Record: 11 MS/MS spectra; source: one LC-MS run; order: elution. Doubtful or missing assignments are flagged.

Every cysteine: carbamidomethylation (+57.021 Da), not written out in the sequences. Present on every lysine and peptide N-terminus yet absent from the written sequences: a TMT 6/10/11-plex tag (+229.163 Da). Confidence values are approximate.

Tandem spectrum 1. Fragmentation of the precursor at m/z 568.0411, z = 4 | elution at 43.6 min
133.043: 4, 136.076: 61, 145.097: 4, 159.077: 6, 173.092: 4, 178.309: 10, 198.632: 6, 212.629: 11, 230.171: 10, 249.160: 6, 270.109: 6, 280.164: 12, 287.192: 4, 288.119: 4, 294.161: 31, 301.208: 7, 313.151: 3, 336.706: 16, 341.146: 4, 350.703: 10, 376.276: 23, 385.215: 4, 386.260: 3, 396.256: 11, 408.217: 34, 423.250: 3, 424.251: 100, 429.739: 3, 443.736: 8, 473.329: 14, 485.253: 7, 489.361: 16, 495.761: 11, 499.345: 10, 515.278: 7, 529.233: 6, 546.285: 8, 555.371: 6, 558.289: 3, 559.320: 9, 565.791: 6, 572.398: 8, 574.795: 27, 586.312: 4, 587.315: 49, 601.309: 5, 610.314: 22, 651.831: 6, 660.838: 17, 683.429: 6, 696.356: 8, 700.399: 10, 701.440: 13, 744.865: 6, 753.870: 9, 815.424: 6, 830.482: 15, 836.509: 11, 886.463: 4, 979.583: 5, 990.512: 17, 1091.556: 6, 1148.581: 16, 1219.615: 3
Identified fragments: C(cam) immonium (133.043) | Y immonium (136.076) | int. AT-CO (145.097) | int. GT (159.077) | int. AT (173.092) | b2++ (212.629) | intact tag (230.171) | b1 (287.192) | b3++ (294.161) | b4++ (350.703) | y1 (376.276) | a2 (396.256) | b2 (424.251) | b7-NH3++ (485.253) | y2 (489.361) | a3 (559.320) | y3-CH4SO (572.398) | b3 (587.315) | b4 (700.399) | y4-CH4SO (701.440) | y5-CH4SO (830.482) | y6-CH4SO (990.512) | y7-CH4SO (1091.556) | y8-CH4SO (1148.581) | y9-CH4SO (1219.615)
Likeliest peptide: GHYLNATAGTCEEM[+15.9949]IK (tentative); else GHYLNATAGTCEEM[+15.9949]LK (tentative)
Mass alone cannot separate the I and L versions.

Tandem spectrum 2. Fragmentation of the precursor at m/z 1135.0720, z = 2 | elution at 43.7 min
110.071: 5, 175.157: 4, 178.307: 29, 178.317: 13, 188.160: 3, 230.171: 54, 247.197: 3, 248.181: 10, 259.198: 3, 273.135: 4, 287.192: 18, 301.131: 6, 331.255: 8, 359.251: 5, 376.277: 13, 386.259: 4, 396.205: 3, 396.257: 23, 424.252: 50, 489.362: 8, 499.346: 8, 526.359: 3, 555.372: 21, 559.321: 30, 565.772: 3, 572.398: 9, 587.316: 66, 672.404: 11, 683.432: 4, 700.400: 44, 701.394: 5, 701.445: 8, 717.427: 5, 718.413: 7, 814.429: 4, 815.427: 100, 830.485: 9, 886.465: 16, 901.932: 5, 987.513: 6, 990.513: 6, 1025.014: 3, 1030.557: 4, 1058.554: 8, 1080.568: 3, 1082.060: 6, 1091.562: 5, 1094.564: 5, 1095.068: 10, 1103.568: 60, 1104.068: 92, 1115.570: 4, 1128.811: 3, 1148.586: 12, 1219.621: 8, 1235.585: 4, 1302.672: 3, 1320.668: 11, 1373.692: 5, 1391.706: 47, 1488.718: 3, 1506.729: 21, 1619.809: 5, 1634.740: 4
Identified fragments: H immonium (110.071) | intact tag (230.171) | a1 (259.198) | b1 (287.192) | y1-NH3 (359.251) | y1 (376.277) | a2 (396.257) | b2 (424.252) | y2 (489.362) | a3 (559.321) | y3-CH4SO (572.398) | b3 (587.316) | a4 (672.404) | b4 (700.400) | y4-CH4SO (701.445) | y5-CH4SO (830.485) | y6-CH4SO (990.513) | y7-CH4SO (1091.562) | y8-CH4SO (1148.586) | y9-CH4SO (1219.621) | y10-CH4SO (1320.668) | y11-CH4SO (1391.706)
Likeliest peptide: GHYLNATAGTCEEM[+15.9949]IK (tentative); else GHYLNATAGTCEEM[+15.9949]LK (tentative)
Mass alone cannot separate the I and L versions.

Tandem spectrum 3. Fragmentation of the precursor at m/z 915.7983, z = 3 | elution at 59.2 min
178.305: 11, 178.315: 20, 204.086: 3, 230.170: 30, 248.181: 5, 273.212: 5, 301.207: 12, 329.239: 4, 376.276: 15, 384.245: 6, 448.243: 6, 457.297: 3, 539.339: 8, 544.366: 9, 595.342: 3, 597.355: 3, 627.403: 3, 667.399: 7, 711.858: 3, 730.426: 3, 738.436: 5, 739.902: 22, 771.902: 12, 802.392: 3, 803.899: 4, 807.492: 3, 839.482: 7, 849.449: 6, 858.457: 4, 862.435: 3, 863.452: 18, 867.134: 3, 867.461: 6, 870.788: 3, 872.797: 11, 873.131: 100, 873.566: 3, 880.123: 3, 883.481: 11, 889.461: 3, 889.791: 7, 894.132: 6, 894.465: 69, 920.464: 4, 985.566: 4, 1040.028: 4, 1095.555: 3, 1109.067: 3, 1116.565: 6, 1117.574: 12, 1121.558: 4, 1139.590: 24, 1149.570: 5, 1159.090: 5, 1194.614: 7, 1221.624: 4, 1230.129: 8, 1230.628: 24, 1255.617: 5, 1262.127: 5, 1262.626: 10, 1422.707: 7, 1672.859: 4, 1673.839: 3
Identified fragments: intact tag (230.170) | a1 (273.212) | b1 (301.207) | y1 (376.276) | b2-CH4SO (384.245) | b2 (448.243) | y2 (539.339) | b4-CH4SO (595.342) | y4 (667.399) | y12++ (711.858) | y5 (738.436) | b12++ (803.899) | y6 (839.482) | precursor-CH4SO+++ (894.465) | y19-CH4SO++ (1117.574) | y9 (1139.590) | y19++ (1149.570) | y12 (1422.707)
Likeliest peptide: AM[+15.9949]PNTLM[+15.9949]FRPADGNETAGAYK (confident)
Bonds covered: 9 of 20; Order taken from the database: P3-R9, P10-D12, G13-E15, G18-A19

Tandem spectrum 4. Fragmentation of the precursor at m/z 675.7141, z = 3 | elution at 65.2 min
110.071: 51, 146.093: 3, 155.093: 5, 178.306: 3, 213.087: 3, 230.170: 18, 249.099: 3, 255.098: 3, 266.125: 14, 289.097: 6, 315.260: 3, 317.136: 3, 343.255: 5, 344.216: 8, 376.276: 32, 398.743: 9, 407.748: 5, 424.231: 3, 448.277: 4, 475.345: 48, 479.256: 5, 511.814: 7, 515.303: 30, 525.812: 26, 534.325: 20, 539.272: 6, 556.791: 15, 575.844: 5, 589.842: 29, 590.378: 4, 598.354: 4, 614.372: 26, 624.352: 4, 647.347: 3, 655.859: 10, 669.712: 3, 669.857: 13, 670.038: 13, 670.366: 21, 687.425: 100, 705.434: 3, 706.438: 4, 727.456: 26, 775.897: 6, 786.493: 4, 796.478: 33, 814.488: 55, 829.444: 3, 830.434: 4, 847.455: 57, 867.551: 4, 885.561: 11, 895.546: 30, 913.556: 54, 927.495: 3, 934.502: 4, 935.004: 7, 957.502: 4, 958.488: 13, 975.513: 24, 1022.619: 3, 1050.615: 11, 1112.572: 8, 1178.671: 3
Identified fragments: H immonium (110.071) | int. PD (213.087) | intact tag (230.170) | int. HQ (266.125) | int. QC (289.097) | a1 (315.260) | b1 (343.255) | y4++ (344.216) | y1 (376.276) | y5++ (424.231) | y2 (475.345) | y6-H2O++ (479.256) | b3 (515.303) | b8++ (525.812) | y7++ (556.791) | b9++ (589.842) | b4 (614.372) | precursor-H2O+++ (669.712) | b10++ (669.857) | precursor-NH3+++ (670.038) | y4 (687.425) | b5 (727.456) | b12++ (775.897) | a6 (786.493) | b6-H2O (796.478) | b6 (814.488) | y5-H2O (829.444) | y5-NH3 (830.434) | y5 (847.455) | a7 (885.561) | b7-H2O (895.546) | b7 (913.556) | y6-H2O (957.502) | y6-NH3 (958.488) | y6 (975.513) | a8 (1022.619) | b8 (1050.615) | y7 (1112.572) | b9 (1178.671)
Likeliest peptide: LGDVISVHQCPDVK (confident)
Bonds covered: 11 of 13; Order taken from the database: G2-D3, P11-D12

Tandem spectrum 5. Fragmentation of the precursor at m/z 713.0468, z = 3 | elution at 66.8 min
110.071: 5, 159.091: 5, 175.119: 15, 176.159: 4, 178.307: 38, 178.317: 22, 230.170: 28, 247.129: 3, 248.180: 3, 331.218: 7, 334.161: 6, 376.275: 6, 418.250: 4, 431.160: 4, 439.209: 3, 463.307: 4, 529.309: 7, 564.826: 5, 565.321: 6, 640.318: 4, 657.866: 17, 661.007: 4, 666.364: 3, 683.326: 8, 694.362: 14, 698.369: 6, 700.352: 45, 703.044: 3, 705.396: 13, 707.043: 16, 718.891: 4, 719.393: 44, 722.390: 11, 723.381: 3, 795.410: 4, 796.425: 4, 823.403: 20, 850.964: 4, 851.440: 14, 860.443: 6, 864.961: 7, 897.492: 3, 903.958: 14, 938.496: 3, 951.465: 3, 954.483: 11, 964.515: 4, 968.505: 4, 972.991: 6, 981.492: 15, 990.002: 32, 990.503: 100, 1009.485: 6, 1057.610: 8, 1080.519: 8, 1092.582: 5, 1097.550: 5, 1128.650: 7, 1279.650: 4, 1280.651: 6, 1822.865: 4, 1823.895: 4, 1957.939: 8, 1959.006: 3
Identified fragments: H immonium (110.071) | W immonium (159.091) | y1 (175.119) | intact tag (230.170) | b1 (331.218) | b2 (418.250) | int. PGHF (439.209) | y7++ (529.309) | y8++ (564.826) | b3 (565.321) | y9++ (657.866) | a4 (666.364) | y6-NH3 (683.326) | b4 (694.362) | y6 (700.352) | precursor-H2O+++ (707.043) | b8++ (719.393) | y10++ (722.390) | a5 (795.410) | b10++ (796.425) | b5 (823.403) | y12-H2O++ (851.440) | y12++ (860.443) | b11++ (864.961) | y13++ (903.958) | b12++ (938.496) | a6 (981.492) | b6 (1009.485) | y7 (1057.610) | b7 (1080.519) | y8 (1128.650)
Likeliest peptide: TSFEEWAKPGHFSR (confident)
Bonds covered: 12 of 13; Order taken from the database: P9-G10

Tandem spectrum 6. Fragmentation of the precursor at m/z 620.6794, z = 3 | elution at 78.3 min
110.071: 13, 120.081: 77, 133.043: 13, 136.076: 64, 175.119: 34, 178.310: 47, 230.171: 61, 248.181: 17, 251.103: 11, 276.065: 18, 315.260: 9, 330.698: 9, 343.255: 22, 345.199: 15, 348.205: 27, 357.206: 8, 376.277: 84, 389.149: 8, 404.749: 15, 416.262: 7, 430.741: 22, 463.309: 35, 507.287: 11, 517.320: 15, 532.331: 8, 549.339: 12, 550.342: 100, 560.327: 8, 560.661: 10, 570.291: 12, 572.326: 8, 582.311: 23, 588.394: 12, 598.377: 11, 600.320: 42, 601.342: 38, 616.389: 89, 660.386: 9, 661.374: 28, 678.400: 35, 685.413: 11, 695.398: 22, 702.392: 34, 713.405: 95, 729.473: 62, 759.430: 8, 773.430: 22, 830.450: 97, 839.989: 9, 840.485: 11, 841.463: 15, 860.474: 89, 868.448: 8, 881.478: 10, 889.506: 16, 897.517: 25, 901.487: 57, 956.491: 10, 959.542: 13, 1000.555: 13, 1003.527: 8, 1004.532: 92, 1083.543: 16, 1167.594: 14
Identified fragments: F immonium (120.081) | y1 (175.119) | intact tag (230.171) | b1 (345.199) | y4 (416.262) | a4 (572.326) | b4-H2O (582.311) | b4 (600.320) | y6 (601.342) | a5 (685.413) | b5-H2O (695.398) | y7 (702.392) | b5 (713.405) | y8 (773.430) | y9 (830.450) | b6 (860.474) | y10 (901.487) | b7 (959.542) | y11 (1000.555)
Likeliest peptide: DPGTIFVAGATGQAGIR (confident)
Bonds covered: 11 of 16; Order taken from the database: P2-T4, G12-Q13, A14-I16

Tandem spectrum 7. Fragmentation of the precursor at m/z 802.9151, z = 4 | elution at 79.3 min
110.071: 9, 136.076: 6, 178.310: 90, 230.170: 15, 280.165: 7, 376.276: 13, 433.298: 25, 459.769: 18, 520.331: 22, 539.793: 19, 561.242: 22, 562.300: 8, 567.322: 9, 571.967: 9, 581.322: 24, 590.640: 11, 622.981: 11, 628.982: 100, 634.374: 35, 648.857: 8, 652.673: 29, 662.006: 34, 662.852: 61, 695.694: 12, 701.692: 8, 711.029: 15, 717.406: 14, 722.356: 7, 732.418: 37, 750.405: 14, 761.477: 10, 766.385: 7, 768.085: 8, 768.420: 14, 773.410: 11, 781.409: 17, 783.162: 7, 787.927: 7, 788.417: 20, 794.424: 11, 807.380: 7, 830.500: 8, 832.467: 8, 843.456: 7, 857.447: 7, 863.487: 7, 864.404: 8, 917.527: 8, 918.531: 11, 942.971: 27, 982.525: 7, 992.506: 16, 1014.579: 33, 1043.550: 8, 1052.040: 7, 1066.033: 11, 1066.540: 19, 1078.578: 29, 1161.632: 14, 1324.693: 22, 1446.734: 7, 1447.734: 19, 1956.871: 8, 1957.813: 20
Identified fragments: H immonium (110.071) | Y immonium (136.076) | intact tag (230.170) | y1 (376.276) | y2 (433.298) | b4++ (459.769) | y3 (520.331) | y8++ (539.793) | int. PPGHGD (561.242) | b6++ (581.322) | b12+++ (590.640) | b13+++ (628.982) | y4 (634.374) | b14+++ (662.006) | b7++ (662.852) | b15+++ (711.029) | y5-CH4SO (717.406) | y5 (781.409) | b10++ (788.417) | y6-CH4SO (830.500) | y7-CH4SO (917.527) | b4 (918.531) | b13++ (942.971) | b14++ (992.506) | y8-CH4SO (1014.579) | b15++ (1066.033) | b15++ M+1 (1066.540) | y8 (1078.578) | b6 (1161.632) | b7 (1324.693)
Likeliest peptide: TDKDGWYPPGHGDVFPSLM[+15.9949]NSGK (confident)
Bonds covered: 13 of 22; Order taken from the database: T1-D4, G5-W6, P8-G10, H11-G12, P16-L18

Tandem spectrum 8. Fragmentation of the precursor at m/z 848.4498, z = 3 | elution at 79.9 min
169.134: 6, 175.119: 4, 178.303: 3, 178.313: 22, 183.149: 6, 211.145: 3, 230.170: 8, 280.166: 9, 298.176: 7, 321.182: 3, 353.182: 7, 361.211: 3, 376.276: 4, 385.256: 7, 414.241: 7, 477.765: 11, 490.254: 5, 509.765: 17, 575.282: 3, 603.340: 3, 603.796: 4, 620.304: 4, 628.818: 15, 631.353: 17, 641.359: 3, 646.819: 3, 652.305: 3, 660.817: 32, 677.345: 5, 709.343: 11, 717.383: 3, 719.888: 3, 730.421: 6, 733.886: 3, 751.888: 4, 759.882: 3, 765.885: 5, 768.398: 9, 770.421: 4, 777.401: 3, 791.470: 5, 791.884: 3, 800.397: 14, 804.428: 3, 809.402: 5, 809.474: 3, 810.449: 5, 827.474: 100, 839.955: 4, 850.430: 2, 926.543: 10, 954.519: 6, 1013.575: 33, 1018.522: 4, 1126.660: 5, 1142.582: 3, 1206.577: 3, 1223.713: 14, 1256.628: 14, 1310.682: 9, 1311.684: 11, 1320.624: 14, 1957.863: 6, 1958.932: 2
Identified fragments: y1 (175.119) | int. PL-CO (183.149) | int. PL (211.145) | intact tag (230.170) | int. PLS-H2O (280.166) | int. PLS (298.176) | b4++ (353.182) | y9++ (414.241) | b7++ (509.765) | b8++ (575.282) | b9++ (603.796) | y7 (631.353) | b4-CH4SO (641.359) | b10-NH3++ (652.305) | b10++ (660.817) | b11++ (709.343) | y8 (730.421) | b12++ (765.885) | b13-H2O++ (800.397) | b5 (804.428) | b13++ (809.402) | y9-NH3 (810.449) | y9 (827.474) | y10 (926.543) | b7-CH4SO (954.519) | y11 (1013.575) | b7 (1018.522) | y12 (1126.660) | b9-CH4SO (1142.582) | b9 (1206.577) | y13 (1223.713) | b10-CH4SO (1256.628) | b10 (1320.624)
Likeliest peptide: RGM[+15.9949]DVVDMGNPLSVPVGGATLGR (confident)
Bonds covered: 13 of 22; Order taken from the database: R1-D4, V6-D7, G17-G22

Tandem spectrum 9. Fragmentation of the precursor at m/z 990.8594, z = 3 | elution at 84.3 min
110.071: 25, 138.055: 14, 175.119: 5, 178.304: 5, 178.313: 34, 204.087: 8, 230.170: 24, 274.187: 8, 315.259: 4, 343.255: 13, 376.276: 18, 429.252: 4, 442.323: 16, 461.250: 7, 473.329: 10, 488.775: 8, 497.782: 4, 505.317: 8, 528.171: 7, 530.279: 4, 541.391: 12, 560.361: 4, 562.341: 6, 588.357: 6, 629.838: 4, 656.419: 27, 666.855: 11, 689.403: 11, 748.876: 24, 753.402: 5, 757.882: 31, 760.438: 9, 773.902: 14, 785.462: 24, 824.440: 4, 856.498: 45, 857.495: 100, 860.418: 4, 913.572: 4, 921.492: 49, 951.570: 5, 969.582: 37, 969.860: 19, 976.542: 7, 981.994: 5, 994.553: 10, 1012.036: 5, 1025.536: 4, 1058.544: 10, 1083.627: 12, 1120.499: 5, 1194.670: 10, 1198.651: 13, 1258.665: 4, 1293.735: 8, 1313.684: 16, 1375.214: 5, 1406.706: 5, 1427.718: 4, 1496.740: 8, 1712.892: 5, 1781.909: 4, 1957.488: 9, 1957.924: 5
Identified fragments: H immonium (110.071) | intact tag (230.170) | a1 (315.259) | b1 (343.255) | y1 (376.276) | y6-CH4SO++ (429.252) | b2 (442.323) | y6++ (461.250) | y2 (505.317) | b3 (541.391) | y3-CH4SO (588.357) | y9++ (629.838) | b4 (656.419) | y4-CH4SO (689.403) | y4 (753.402) | y5-CH4SO (760.438) | b5 (785.462) | y5 (824.440) | b6 (856.498) | y6-CH4SO (857.495) | y6 (921.492) | b7-H2O (951.570) | b7 (969.582) | y7-CH4SO (994.553) | b17++ (1025.536) | y7 (1058.544) | b8 (1083.627) | y9-CH4SO (1194.670) | b9 (1198.651) | y9 (1258.665) | y10-CH4SO (1293.735) | b10 (1313.684) | b11 (1427.718) | b12-H2O (1496.740) | b14 (1712.892) | b15-H2O (1781.909)
Likeliest peptide: LVVDEAINDDNSVVSLHPATM[+15.9949]EK (fairly confident); else LVVDEAINDDNSVVSLHPSTMEK (doubtful)
The evidence is split between these peptides.
Bonds covered: 18 of 22; Order taken from the database: S12-V14, S15-L16, T20-M21

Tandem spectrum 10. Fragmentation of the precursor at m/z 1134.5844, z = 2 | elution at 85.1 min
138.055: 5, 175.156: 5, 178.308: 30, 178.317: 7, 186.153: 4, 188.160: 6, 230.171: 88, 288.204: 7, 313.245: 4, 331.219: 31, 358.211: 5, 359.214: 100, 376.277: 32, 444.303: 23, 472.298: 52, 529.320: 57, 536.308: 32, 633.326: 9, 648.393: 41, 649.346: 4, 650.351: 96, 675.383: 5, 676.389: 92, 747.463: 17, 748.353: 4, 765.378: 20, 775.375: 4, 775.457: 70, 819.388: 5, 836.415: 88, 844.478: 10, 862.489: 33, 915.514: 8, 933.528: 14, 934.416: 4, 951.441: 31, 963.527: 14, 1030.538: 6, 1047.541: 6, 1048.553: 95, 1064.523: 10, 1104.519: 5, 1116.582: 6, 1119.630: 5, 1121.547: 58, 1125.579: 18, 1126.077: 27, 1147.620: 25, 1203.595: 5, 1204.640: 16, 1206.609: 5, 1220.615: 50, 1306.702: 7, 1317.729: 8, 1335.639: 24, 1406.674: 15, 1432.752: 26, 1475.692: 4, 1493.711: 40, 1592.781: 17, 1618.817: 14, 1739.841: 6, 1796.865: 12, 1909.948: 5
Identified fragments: intact tag (230.171) | a1 (331.219) | b1 (359.214) | y1 (376.277) | a2 (444.303) | b2 (472.298) | b3 (529.320) | y2 (536.308) | y3-NH3 (633.326) | a4 (648.393) | y3 (650.351) | b4 (676.389) | a5 (747.463) | y4-NH3 (748.353) | y4 (765.378) | b5 (775.457) | y5-NH3 (819.388) | y5 (836.415) | b6-H2O (844.478) | b6 (862.489) | b7-H2O (915.514) | b7 (933.528) | y6-NH3 (934.416) | y6 (951.441) | b8-H2O (1030.538) | b8 (1048.553) | y7 (1064.523) | y8-NH3 (1104.519) | a9 (1119.630) | y8 (1121.547) | precursor-H2O++ (1125.579) | precursor-NH3++ (1126.077) | b9 (1147.620) | y9-NH3 (1203.595) | b10 (1204.640) | y9 (1220.615) | b11 (1317.729) | y10 (1335.639) | y11 (1406.674) | b12 (1432.752) | y12-H2O (1475.692) | y12 (1493.711) | y13 (1592.781) | b14 (1618.817) | y14 (1739.841) | y15 (1796.865) | y16 (1909.948)
Likeliest peptide: EIGFVSADVGLDADNCK (confident)
Bonds covered: 16 of 16; Order taken from the database: none

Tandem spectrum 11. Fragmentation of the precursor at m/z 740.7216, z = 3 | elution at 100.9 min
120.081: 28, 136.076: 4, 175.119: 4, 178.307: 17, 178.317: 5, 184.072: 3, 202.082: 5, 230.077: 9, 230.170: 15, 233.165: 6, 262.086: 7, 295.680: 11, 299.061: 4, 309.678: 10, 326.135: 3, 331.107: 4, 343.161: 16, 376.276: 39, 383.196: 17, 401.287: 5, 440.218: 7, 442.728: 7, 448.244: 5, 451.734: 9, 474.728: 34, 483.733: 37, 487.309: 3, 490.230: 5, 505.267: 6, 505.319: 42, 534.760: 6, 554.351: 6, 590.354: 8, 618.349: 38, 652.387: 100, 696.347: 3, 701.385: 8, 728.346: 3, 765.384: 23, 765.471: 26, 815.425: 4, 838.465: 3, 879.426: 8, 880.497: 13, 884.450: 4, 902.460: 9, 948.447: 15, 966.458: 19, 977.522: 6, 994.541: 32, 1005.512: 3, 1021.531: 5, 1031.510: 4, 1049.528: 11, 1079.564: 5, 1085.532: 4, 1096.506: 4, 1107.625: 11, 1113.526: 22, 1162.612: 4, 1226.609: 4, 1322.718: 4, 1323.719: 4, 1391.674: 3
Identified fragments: F immonium (120.081) | int. NS-H2O (184.072) | int. NS (202.082) | int. ND (230.077) | intact tag (230.170) | int. M[+15.9949]N (262.086) | int. IND (343.161) | y1 (376.276) | b2 (448.244) | y2-H2O (487.309) | int. FIND (490.230) | b3 (505.267) | y2 (505.319) | b4-CH4SO (554.351) | a4 (590.354) | b4 (618.349) | y3 (652.387) | b5-CH4SO (701.385) | b5 (765.384) | y4 (765.471) | b6-CH4SO (815.425) | b6 (879.426) | y5 (880.497) | b7-CH4SO (902.460) | b7-H2O (948.447) | b7 (966.458) | y6-NH3 (977.522) | y6 (994.541) | b8-CH4SO (1049.528) | a8 (1085.532) | b8-NH3 (1096.506) | y7 (1107.625) | b8 (1113.526) | b9-CH4SO (1162.612) | b9 (1226.609) | y9-H2O (1323.719)
Likeliest peptide: AM[+15.9949]GIM[+15.9949]NSFINDIFEK (confident)
Bonds covered: 13 of 14; Order taken from the database: A1-M2

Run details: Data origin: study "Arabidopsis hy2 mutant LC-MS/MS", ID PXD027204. The sample under study is from Arabidopsis thaliana. The study asks how the phytochromobilin synthase gene HY2 takes part in the salt stress response of Arabidopsis. Seedlings of wild type (Col-4) and the hy2 mutant were treated with 200 mM NaCl or water (mock) for 5 h. Proteins were compared by TMT6-labelled quantitative proteomics with peptide pre-fractionation. Conditions of this sample: strain: Col-4; material: seedlings; genotype: wild type; medium: half-strength Murashige and Skoog, 1% sucrose, agar; fraction: 5. Proteolysis: trypsin. Peptides were fragmented with HCD and the spectra were recorded on Orbitrap Fusion Lumos.